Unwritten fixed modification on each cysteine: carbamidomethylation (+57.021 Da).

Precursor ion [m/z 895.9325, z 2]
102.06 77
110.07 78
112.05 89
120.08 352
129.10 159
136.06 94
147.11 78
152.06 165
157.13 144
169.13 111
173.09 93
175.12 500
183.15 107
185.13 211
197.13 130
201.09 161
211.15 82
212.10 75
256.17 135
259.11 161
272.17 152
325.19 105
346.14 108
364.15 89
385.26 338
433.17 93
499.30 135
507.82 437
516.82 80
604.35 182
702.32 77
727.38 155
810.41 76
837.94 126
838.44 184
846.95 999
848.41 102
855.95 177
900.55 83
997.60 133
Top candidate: (ac)-SFSSNNPPPRLS(ph)PLR (0.85)
Molecular formula: C75H120N23O26P
Theoretical neutral mass: 1789.8512 Da
Share of listed intensity explained: 50%
Bond coverage: 3 of 14
Order not fixed by the main ion series: S1-S3, S4-S12, P13-L14
Peak labels: 175.12: y1, 385.26: y3, 364.15: b3, 507.82: y9-98^2+, 259.11: b2-18, 346.14: b3-18, 433.17: b4-18, 102.06: a1, 846.95: prec-98^2+, 183.15: int. PL-28, 211.15: int. PL, 212.10: int. NP, 120.08: imm. F

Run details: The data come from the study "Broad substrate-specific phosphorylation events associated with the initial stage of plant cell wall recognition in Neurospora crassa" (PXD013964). The sample was prepared from Neurospora crassa. Sample conditions: strain: FGSC 2489; genotype: wild type; medium: Vogel's salts, pre-grown on 2% sucrose; treatment: D-xylose; dose: 2 mM; time: 2 minute; extract: IMAC phosphopeptide enrichment. The peptides come from proteins digested with trypsin. MS instrument: Q Exactive.